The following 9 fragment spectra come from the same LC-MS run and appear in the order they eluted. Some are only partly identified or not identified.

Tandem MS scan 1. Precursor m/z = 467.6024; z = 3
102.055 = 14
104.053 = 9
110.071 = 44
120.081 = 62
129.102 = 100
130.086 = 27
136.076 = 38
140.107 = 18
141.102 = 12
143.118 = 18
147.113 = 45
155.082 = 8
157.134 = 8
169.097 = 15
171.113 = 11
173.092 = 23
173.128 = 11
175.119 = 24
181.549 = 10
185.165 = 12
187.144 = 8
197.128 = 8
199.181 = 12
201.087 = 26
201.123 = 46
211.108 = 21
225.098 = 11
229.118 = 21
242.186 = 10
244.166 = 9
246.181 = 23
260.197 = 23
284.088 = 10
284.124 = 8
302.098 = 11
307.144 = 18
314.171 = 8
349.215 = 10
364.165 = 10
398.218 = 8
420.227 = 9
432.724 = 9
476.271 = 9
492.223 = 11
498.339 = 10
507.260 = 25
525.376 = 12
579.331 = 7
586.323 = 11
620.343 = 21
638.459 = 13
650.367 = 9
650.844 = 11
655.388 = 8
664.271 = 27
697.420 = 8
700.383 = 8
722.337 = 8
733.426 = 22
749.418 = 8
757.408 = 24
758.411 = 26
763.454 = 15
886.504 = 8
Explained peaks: [(147.113, "y1 +K"), (364.165, "y3 +C(+57.02)G"), (492.223, "y5 +GA"), (664.271, "y7 +GD"), (525.376, "b4"), (638.459, "b5 +I"), (129.102, "y1-H2O"), (130.086, "y1-NH3"), (157.134, "a1")]
Possible sequences:
1) K(+56.03)KLVIVGDGAC(+57.02)GK (0.30)
2) KK(+56.03)LVIVGDGAC(+57.02)GK (0.10)
Precursor neutral mass: 1399.785 Da

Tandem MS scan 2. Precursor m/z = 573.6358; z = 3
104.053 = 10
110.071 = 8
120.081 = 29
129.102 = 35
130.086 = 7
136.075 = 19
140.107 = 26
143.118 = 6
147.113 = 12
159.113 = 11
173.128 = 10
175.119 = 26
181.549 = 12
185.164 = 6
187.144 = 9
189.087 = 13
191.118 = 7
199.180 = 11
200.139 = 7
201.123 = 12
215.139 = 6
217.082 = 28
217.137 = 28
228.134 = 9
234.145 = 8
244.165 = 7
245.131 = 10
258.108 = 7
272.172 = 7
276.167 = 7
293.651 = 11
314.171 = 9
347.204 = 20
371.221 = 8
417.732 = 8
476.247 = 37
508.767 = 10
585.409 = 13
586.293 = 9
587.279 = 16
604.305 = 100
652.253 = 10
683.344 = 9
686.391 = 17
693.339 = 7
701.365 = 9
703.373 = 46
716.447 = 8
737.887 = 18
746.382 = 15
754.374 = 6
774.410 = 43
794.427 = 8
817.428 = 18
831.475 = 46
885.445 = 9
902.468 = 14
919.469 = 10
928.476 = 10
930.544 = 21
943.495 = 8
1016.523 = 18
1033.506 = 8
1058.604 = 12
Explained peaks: [(175.119, "y1 +R"), (276.167, "y2 +T"), (347.204, "y3 +A"), (476.247, "y4 +E"), (604.305, "y5 +Q"), (703.373, "y6 +V"), (774.410, "y7 +A"), (902.468, "y8 +Q"), (1033.506, "y9 +M"), (737.887, "y12++ +KEK(+56.03)"), (794.427, "y13++ +L"), (245.131, "b2 +ML"), (686.391, "b5 +KEK(+56.03)"), (817.428, "b6 +M"), (1016.523, "b8 +QA"), (508.767, "b8++"), (586.293, "y5-H2O"), (587.279, "y5-NH3"), (293.651, "y5-H2O++"), (885.445, "y8-NH3"), (217.137, "a2"), (200.139, "internal-VQ-CO"), (228.134, "internal-VQ"), (258.108, "internal-QE"), (314.171, "internal-EK(+56.03)"), (104.053, "immonium M")]
Possible sequences:
1) MLKEK(+56.03)MQAVQEATR (0.75)
2) MLK(+56.03)EKMQAVQEATR (0.15)
From protein: Plectin (PLEC, Q15149)
Precursor neutral mass: 1717.886 Da

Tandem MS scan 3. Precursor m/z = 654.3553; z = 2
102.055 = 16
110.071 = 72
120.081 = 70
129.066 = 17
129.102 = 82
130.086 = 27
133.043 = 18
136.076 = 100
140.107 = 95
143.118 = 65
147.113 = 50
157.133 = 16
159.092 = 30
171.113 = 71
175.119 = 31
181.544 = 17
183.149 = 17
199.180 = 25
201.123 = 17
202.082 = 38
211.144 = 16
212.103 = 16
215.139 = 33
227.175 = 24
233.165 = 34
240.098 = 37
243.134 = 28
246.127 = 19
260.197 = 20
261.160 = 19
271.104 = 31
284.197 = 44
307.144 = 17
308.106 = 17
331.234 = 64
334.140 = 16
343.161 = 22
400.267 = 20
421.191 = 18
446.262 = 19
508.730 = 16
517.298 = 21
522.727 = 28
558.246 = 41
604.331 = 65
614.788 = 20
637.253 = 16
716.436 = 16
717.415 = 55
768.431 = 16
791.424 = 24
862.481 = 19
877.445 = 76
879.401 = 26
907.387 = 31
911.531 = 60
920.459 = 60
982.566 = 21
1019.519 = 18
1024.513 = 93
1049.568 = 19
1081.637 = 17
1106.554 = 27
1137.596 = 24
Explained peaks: [(147.113, "y1 +K"), (331.234, "y2 +K(+56.03)"), (446.262, "y3 +D"), (517.298, "y4 +A"), (604.331, "y5 +S"), (717.415, "y6 +L"), (877.445, "y7 +C(+57.02)"), (1024.513, "y8 +F"), (1137.596, "y9 +I"), (171.113, "b2 +AV"), (284.197, "b3 +I"), (129.102, "y1-H2O"), (130.086, "y1-NH3"), (143.118, "a2"), (421.191, "internal-IFC(+57.02)"), (120.081, "immonium F"), (133.043, "immonium C(cam)")]
Possible sequences:
1) AVIFC(+57.02)LSADK(+56.03)K (0.90)
Backbone bonds with an ion: 9 of 10
From protein: Destrin (DSTN, P60981)
Precursor neutral mass: 1306.696 Da

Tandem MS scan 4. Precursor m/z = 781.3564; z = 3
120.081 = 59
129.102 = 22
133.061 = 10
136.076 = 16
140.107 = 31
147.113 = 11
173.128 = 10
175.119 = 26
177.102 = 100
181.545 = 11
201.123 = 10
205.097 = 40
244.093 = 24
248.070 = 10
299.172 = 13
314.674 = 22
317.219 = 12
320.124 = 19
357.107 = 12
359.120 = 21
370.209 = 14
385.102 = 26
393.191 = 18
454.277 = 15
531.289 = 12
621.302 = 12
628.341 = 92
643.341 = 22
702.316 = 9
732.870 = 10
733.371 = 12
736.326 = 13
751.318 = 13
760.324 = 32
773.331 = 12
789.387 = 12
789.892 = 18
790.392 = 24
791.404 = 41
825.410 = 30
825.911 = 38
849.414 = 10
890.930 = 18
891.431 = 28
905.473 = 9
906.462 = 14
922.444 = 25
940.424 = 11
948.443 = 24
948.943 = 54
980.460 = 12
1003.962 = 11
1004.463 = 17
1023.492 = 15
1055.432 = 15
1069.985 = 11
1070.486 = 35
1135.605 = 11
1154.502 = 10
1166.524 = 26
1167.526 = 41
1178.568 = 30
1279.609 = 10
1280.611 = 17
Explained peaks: [(147.113, "y1 +K"), (317.219, "y3 +GI"), (454.277, "y4 +H"), (980.460, "y8"), (1166.524, "y10 +GE"), (1279.609, "y11 +I"), (789.387, "y13++ +NK(+56.03)"), (205.097, "b2 +GF"), (320.124, "b3 +D"), (129.102, "y1-H2O"), (177.102, "a2"), (359.120, "internal-DQD"), (370.209, "internal-ANK(+56.03)"), (120.081, "immonium F"), (789.892, "y13++ M+1"), (790.392, "y13++ M+2")]
Possible sequences:
1) GFDQDMANK(+56.03)IGEHMEEHGIK (0.35)
Precursor neutral mass: 2341.047 Da

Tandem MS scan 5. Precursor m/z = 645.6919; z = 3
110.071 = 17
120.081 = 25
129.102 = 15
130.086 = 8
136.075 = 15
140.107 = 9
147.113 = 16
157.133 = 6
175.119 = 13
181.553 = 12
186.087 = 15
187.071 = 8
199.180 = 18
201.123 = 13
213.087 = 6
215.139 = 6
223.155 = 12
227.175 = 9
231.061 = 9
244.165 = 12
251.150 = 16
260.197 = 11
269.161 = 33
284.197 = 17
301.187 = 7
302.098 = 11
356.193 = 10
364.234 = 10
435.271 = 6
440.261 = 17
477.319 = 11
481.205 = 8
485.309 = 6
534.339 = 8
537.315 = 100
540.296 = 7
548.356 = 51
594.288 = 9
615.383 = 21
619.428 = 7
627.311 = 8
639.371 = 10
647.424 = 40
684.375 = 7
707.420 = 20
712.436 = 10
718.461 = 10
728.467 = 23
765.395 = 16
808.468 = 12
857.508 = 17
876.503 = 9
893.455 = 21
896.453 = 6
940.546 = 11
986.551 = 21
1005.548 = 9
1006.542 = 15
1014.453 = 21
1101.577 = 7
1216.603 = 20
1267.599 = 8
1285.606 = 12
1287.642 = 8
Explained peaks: [(147.113, "y1 +K"), (244.165, "y2 +P"), (301.187, "y3 +G"), (485.309, "y4 +K(+56.03)"), (712.436, "y6 +NL"), (940.546, "y8 +DL"), (684.375, "b6"), (896.453, "b8 +PD"), (129.102, "y1-H2O"), (130.086, "y1-NH3")]
Possible sequences:
1) APK(+56.03)ISMPDVDLNLK(+56.03)GPK (0.35)
Precursor neutral mass: 1934.054 Da

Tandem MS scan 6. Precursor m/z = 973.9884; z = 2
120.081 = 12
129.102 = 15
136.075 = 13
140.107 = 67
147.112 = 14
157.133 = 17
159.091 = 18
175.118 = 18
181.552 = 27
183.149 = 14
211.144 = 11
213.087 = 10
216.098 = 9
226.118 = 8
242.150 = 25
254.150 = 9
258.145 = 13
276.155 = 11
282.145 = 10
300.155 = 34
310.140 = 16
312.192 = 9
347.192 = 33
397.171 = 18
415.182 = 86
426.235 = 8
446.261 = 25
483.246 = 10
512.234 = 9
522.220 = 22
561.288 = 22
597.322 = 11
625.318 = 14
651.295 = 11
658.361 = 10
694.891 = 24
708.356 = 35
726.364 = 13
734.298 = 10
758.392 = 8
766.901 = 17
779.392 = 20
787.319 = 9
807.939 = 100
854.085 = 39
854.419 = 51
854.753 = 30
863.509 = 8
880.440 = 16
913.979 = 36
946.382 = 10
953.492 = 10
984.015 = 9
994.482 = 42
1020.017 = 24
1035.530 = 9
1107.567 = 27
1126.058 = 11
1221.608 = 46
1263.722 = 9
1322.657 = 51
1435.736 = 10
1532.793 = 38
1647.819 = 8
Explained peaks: [(147.112, "y1 +K"), (276.155, "y2 +E"), (347.192, "y3 +A"), (446.261, "y4 +V"), (561.288, "y5 +D"), (708.356, "y6 +F"), (779.392, "y7 +A"), (880.440, "y8 +T"), (994.482, "y9 +N"), (1107.567, "y10 +L"), (1221.608, "y11 +N"), (1322.657, "y12 +T"), (1435.736, "y13 +L"), (1532.793, "y14 +P"), (766.901, "y14++"), (1647.819, "y15 +D"), (300.155, "b2 +K(+56.03)D"), (415.182, "b3 +D"), (512.234, "b4 +P"), (625.318, "b5 +L"), (726.364, "b6 +T"), (953.492, "b8 +NL"), (129.102, "y1-H2O"), (258.145, "y2-H2O"), (758.392, "y14-NH3++"), (282.145, "b2-H2O"), (397.171, "b3-H2O"), (157.133, "a1"), (597.322, "a5"), (183.149, "internal-PL-CO"), (211.144, "internal-PL"), (213.087, "internal-DP"), (216.098, "internal-TN"), (312.192, "internal-PLT"), (426.235, "internal-PLTN"), (120.081, "immonium F")]
Possible sequences:
1) K(+56.03)DDPLTNLNTAFDVAEK (0.80)
2) (+56.03)-KDDPLTNLNTAFDVAEK (0.10)
From protein: Alpha-actinin-1 (ACTN1, P12814)
Precursor neutral mass: 1945.962 Da

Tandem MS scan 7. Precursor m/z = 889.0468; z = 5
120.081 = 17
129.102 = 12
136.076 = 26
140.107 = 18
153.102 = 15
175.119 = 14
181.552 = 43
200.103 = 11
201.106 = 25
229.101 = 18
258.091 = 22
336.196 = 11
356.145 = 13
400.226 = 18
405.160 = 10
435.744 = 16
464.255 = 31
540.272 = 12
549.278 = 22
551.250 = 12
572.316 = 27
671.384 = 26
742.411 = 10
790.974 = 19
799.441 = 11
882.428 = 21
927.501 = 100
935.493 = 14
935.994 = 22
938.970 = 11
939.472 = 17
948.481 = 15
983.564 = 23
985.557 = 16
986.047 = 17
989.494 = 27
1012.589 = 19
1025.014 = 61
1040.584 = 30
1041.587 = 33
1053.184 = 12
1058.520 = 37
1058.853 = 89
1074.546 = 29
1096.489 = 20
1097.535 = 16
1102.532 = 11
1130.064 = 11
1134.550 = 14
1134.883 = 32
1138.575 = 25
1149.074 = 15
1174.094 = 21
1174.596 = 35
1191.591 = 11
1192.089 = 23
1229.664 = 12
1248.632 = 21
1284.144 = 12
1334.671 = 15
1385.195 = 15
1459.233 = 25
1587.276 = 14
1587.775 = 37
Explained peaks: [(175.119, "y1 +R"), (983.564, "y9"), (935.493, "y16++"), (1074.546, "y18++ +YD"), (1191.591, "y20++ +SF"), (572.316, "b6"), (671.384, "b7 +V"), (336.196, "b7++"), (799.441, "b8 +Q"), (400.226, "b8++"), (435.744, "b9++ +A"), (927.501, "b10 +G"), (464.255, "b10++"), (1040.584, "b11 +I"), (1138.575, "b22-NH3++"), (1012.589, "a11"), (405.160, "internal-PC(+57.02)F"), (120.081, "immonium F"), (136.076, "immonium Y"), (935.994, "y16++ M+1"), (1041.587, "b11 M+1"), (1192.089, "y20++ M+1")]
Possible sequences:
1) RAVSTGVQAGIPMPC(+57.02)FTTALSFYDGYRHEMLPASLIQAQR picked at isotope +1 (0.35)
Precursor neutral mass: 4440.198 Da (M+1 peak)

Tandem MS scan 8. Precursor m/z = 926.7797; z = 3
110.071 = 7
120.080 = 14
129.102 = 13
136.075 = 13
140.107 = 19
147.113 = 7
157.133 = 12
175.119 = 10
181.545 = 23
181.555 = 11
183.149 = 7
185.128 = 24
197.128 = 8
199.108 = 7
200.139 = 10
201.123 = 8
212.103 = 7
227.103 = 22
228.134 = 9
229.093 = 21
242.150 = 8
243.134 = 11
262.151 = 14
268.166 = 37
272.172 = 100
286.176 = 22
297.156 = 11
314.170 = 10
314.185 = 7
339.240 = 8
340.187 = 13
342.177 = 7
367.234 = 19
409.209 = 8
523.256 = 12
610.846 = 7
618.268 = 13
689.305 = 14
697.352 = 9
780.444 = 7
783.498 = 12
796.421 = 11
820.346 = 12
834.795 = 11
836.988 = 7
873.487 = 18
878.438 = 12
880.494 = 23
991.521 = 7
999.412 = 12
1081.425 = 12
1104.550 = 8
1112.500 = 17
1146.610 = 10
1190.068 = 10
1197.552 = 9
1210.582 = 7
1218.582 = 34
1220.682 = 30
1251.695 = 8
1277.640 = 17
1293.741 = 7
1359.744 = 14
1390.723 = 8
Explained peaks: no assignments
Possible sequences: unidentified
Precursor neutral mass: 2777.317 Da

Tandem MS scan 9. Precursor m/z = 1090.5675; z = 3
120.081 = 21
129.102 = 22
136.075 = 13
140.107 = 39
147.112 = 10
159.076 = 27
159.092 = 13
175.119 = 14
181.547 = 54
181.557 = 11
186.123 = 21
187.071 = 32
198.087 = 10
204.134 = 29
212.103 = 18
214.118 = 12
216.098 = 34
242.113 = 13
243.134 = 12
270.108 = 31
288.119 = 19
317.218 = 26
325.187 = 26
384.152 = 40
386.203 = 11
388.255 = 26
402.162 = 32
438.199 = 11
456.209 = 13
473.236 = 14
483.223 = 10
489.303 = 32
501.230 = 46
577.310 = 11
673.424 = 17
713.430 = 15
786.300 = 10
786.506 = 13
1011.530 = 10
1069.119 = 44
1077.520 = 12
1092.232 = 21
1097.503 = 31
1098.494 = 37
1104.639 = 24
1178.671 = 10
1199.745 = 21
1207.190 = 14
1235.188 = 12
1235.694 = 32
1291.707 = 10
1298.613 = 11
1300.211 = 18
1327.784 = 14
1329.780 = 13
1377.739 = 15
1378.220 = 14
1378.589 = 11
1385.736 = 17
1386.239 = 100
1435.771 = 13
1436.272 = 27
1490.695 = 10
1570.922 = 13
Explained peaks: [(147.112, "y1 +K"), (204.134, "y2 +G"), (317.218, "y3 +I"), (388.255, "y4 +A"), (489.303, "y5 +T"), (673.424, "y6 +K(+56.03)"), (786.506, "y7 +L"), (1327.784, "y12"), (187.071, "b2 +DA"), (288.119, "b3 +T"), (402.162, "b4 +N"), (501.230, "b5 +V"), (129.102, "y1-H2O"), (186.123, "y2-H2O"), (270.108, "b3-H2O"), (384.152, "b4-H2O"), (483.223, "b5-H2O"), (159.076, "a2"), (473.236, "a5"), (325.187, "internal-PNI"), (386.203, "internal-ATNV"), (120.081, "immonium F")]
Possible sequences:
1) DATNVGDEGGFAPNILENKEGLELLK(+56.03)TAIGK (0.40)
Precursor neutral mass: 3268.681 Da

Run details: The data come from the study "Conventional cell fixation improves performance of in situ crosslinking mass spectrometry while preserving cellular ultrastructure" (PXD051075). The study covers Escherichia coli and Homo sapiens. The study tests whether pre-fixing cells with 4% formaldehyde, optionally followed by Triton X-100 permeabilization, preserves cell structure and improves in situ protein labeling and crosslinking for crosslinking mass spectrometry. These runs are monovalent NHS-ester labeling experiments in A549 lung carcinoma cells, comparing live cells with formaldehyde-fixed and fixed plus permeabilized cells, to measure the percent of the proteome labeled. Experimental condition: strain: A549; material: cells; treatment: no fixation; dose: 1 mM labeling reagent; time: 30 min labeling; medium: Ham's F-12K with 10% FBS. Proteolysis was carried out with trypsin. The instrument in this experiment was Orbitrap Eclipse; ions were fragmented by HCD.